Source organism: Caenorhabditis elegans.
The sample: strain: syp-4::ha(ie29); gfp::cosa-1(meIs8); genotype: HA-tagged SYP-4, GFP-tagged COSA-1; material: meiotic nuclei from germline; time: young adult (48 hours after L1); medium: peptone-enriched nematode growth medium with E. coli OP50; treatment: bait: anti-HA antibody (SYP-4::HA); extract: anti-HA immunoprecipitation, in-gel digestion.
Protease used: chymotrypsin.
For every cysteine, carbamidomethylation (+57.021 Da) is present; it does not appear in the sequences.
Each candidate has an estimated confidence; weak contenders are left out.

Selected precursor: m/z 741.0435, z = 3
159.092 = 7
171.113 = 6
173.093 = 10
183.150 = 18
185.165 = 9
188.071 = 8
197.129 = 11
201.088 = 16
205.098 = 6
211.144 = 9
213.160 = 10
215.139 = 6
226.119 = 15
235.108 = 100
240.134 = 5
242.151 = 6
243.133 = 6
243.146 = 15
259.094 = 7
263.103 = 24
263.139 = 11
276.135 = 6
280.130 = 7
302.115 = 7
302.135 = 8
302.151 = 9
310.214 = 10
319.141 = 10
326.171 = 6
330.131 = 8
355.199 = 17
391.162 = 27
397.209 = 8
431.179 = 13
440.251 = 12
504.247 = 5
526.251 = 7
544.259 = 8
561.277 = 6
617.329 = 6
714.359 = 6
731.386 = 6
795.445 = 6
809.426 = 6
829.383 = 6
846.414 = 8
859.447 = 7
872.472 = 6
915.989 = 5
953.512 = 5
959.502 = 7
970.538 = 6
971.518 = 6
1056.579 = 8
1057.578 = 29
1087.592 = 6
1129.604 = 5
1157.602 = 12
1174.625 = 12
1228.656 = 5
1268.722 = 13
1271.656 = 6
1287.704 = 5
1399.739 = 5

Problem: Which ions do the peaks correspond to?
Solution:
159.092 → immonium W
171.113 → GI internal
173.093 → TA internal
197.129 → LT-H2O internal
201.088 → AE internal
205.098 → y1
215.139 → LT internal
235.108 → a2
242.151 → QL internal
243.133 → EI internal
243.146 → NK internal
259.094 → EE internal
263.103 → b2
276.135 → FQ internal
302.115 → y2-NH3
302.135 → TAE internal
319.141 → y2
330.131 → AEE internal
391.162 → b3
431.179 → TAEE internal
504.247 → b4
544.259 → y4-NH3
561.277 → y4
714.359 → y6-NH3
731.386 → y6
829.383 → y7-NH3
846.414 → y7
859.447 → y15 2+
915.989 → y16 2+
959.502 → y8
1087.592 → y9
1157.602 → y10-NH3
1174.625 → y10
1287.704 → y11
1399.739 → y12-NH3

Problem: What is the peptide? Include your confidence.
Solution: DFQLTAEEISKIDGINKNW 99%

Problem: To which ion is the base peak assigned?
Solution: The peak at m/z 235.108 belongs to a2, i.e. the first 2 residues (DF), charge 1+, minus CO.